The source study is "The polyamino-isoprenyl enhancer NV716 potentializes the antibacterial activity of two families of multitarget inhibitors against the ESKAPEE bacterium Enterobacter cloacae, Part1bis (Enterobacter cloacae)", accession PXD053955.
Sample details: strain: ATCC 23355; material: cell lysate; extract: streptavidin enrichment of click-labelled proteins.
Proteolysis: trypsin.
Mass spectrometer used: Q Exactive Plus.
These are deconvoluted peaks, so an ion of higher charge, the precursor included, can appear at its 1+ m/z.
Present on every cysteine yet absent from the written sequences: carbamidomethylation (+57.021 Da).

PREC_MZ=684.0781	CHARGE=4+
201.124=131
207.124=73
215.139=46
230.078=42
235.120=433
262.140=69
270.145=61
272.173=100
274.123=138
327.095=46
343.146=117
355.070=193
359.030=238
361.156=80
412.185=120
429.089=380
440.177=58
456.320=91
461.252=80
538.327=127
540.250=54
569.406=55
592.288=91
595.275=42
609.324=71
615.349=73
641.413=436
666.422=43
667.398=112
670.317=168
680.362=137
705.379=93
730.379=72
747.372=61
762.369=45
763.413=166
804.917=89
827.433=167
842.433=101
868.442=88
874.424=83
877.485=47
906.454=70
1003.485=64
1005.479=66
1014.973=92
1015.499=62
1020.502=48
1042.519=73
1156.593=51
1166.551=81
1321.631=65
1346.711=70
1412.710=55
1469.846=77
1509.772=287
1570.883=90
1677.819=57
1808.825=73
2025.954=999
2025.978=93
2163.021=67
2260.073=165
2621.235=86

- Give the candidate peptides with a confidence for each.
  ICSIPHPSYHEEQLAEHIMGWAK
Posterior probability: 99%

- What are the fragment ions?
  * 2025.954 = y17
* 2260.073 = y19
* 274.123 = b2
* 201.124 = y2-NH3
* 343.146 = b3-H2O
* 842.433 = y7
* 705.379 = y6
* 1014.973 = b17++
* 592.288 = y5
* 874.424 = b8-H2O
* 461.252 = y4
* 361.156 = b3
* 1042.519 = y9
* 2163.021 = y18
* 1412.710 = y12
* 762.369 = y13-H2O++

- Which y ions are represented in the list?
  y4, y5, y6, y7, y9, y12, y17, y18 and y19.

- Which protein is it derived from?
  Cytosol non-specific dipeptidase (WP5S18C02_10140, A0A6S5JR56), residues 19 to 41 (not unique: other genes encoding it, 7).

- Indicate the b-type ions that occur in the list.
  b2, b3 and b17.

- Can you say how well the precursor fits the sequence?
  theoretical_mz=684.0783; error=-0.2 ppm.